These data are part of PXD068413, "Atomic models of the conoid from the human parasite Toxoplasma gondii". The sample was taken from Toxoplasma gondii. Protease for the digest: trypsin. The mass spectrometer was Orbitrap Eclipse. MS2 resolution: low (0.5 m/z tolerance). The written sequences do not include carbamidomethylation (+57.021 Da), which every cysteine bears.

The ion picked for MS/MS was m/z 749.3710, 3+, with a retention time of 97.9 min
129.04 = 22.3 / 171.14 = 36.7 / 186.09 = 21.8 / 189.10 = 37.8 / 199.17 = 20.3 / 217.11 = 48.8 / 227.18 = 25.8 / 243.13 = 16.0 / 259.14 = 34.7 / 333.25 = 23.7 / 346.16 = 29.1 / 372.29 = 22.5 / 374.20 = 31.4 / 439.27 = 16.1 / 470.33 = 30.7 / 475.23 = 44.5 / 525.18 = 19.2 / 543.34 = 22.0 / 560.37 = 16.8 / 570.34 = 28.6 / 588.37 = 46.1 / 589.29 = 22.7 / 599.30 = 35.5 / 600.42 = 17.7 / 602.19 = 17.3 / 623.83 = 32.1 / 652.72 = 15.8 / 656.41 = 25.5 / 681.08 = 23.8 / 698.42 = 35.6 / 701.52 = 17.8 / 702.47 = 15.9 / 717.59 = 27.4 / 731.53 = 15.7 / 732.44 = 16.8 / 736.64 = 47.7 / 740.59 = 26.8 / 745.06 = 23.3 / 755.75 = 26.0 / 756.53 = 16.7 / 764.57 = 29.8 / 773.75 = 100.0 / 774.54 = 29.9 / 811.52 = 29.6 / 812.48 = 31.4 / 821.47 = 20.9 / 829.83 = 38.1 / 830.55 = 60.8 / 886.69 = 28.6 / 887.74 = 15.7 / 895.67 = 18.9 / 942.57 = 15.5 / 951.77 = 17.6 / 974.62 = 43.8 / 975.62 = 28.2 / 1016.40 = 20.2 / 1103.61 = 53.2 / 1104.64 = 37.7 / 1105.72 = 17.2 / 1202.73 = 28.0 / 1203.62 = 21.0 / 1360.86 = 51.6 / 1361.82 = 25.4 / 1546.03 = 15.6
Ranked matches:
1) TDEELLGQGTVEYLVEHWK - 99%
PTMs: none | Elemental formula: C101H152N24O34 | Calculated monoisotopic mass: 2245.0903 Da | Mass error: +0.4 ppm | Explained intensity: 56% | Backbone bonds with an ion: 16 of 18 | Taxon: Toxoplasma gondii | Measured neutral mass: 2245.091 Da
Fragment assignments:
129.04 = 22.3 none / 171.14 = 36.7 none / 186.09 = 21.8 none / 189.10 = 37.8 a2 / 199.17 = 20.3 b2-18 / 217.11 = 48.8 b2 / 227.18 = 25.8 none / 243.13 = 16.0 none / 259.14 = 34.7 none / 333.25 = 23.7 y2 / 346.16 = 29.1 b3 / 372.29 = 22.5 none / 374.20 = 31.4 none / 439.27 = 16.1 none / 470.33 = 30.7 y3 / 475.23 = 44.5 b4 / 525.18 = 19.2 none / 543.34 = 22.0 none / 560.37 = 16.8 none / 570.34 = 28.6 b5-18 / 588.37 = 46.1 b5 / 589.29 = 22.7 b5+i / 599.30 = 35.5 y4 / 600.42 = 17.7 y4+i / 602.19 = 17.3 y9^2 / 623.83 = 32.1 none / 652.72 = 15.8 y10^2 / 656.41 = 25.5 none / 681.08 = 23.8 y11^2 / 698.42 = 35.6 y5 / 701.52 = 17.8 b6 / 702.47 = 15.9 none / 717.59 = 27.4 none / 731.53 = 15.7 none / 732.44 = 16.8 none / 736.64 = 47.7 none / 740.59 = 26.8 none / 745.06 = 23.3 y12^2 / 755.75 = 26.0 none / 756.53 = 16.7 none / 764.57 = 29.8 y13-18^2 / 773.75 = 100.0 y13^2 / 774.54 = 29.9 none / 811.52 = 29.6 y6 / 812.48 = 31.4 none / 821.47 = 20.9 none / 829.83 = 38.1 y14^2 / 830.55 = 60.8 none / 886.69 = 28.6 y15^2 / 887.74 = 15.7 none / 895.67 = 18.9 none / 942.57 = 15.5 none / 951.77 = 17.6 none / 974.62 = 43.8 y7 / 975.62 = 28.2 y7+i / 1016.40 = 20.2 none / 1103.61 = 53.2 y8 / 1104.64 = 37.7 y8+i / 1105.72 = 17.2 none / 1202.73 = 28.0 y9 / 1203.62 = 21.0 y9+i / 1360.86 = 51.6 y11 / 1361.82 = 25.4 y11+i / 1546.03 = 15.6 none